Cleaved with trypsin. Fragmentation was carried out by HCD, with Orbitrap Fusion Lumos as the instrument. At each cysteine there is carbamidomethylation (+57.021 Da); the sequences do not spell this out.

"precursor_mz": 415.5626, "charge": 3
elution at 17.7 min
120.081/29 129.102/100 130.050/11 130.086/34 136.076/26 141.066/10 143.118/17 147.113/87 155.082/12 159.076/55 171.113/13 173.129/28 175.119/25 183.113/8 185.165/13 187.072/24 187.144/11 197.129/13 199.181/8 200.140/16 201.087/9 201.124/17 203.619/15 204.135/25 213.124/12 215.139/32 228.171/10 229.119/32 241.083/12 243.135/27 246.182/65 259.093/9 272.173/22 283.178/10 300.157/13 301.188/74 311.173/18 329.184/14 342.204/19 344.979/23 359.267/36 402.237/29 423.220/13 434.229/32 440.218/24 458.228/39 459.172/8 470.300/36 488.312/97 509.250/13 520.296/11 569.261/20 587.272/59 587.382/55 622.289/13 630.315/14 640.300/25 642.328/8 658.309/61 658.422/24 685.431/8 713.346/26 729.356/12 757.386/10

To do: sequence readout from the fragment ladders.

Charge 3+ and m/z 415.5626 put the neutral mass of the precursor at 1243.666 Da.

Beginning at water plus a proton (19.018), read the y ions from the C-terminus:
y1 147.113: +128.095 = K
y2 246.182: +99.069 = V
y3 359.267: +113.085 = L/I
y4 488.312: +129.045 = E
y5 587.382: +99.070 = V
y6 658.422: +71.040 = A
What remains between the final y ion and the whole peptide (MH+)? 586.25 = a gap (residues unknown)

b fragments, read from the N-terminus, starting with one proton (1.007):
b2 200.140: +199.133 = a mass that would fit A + K
b3 329.184: +129.044 = E
b4 458.228: +129.044 = E
b5 587.272: +129.044 = E
b6 658.309: +71.037 = A
b7 757.386: +99.077 = V

Together the steps give <199.133>EEEAVELVK, with each open stretch written as its mass. L is written for L/I.

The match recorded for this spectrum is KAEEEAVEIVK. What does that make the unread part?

KA weighs 199.132, for the gap of 199.133.
Peptide mass: 1243.666 Da (calculated).

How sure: very high, 99%
Peak identities:
147.113,y1
246.182,y2
359.267,y3
488.312,y4
587.382,y5
658.422,y6
200.140,b2
329.184,b3
458.228,b4
587.272,b5
658.309,b6
757.386,b7
129.102,y1-H2O
130.086,y1-NH3
228.171,y2-H2O
470.300,y4-H2O
183.113,b2-NH3
311.173,b3-H2O
440.218,b4-H2O
569.261,b5-H2O
640.300,b6-H2O
301.188,a3
630.315,a6
143.118,int. AV-CO
171.113,int. AV
201.087,int. AE
201.124,int. VE-CO
215.139,int. EI-CO
229.119,int. VE
241.083,int. EE-H2O
243.135,int. EI
259.093,int. EE
300.157,int. EAV
342.204,int. VEI
459.172,int. AEEE